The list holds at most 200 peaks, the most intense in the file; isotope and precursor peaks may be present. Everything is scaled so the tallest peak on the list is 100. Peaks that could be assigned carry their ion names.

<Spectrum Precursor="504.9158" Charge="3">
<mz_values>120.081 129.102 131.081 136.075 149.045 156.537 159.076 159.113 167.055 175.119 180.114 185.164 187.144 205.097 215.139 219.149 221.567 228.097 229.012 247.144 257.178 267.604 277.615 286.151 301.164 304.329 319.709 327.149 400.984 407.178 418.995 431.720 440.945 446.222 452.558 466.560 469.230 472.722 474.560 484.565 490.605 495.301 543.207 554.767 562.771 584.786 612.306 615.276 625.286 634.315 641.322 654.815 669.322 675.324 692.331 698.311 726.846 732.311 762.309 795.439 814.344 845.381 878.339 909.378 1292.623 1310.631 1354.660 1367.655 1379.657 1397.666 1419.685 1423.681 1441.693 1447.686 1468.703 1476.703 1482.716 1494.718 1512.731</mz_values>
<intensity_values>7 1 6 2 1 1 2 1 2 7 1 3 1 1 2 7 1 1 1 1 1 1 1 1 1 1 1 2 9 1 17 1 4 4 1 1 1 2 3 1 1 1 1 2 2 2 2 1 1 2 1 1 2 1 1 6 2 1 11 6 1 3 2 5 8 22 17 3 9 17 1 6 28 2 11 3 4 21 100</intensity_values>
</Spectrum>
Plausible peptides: unknown
Observed mass: 1511.726 Da

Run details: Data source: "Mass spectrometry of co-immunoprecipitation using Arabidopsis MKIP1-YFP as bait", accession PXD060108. Species: Arabidopsis thaliana. The sample: strain: Col-0; extract: anti-YFP co-immunoprecipitate. Proteolytic enzyme: trypsin. Mass spectrometer: Q Exactive. Charge deconvolution was applied to those fragments whose charge was readable.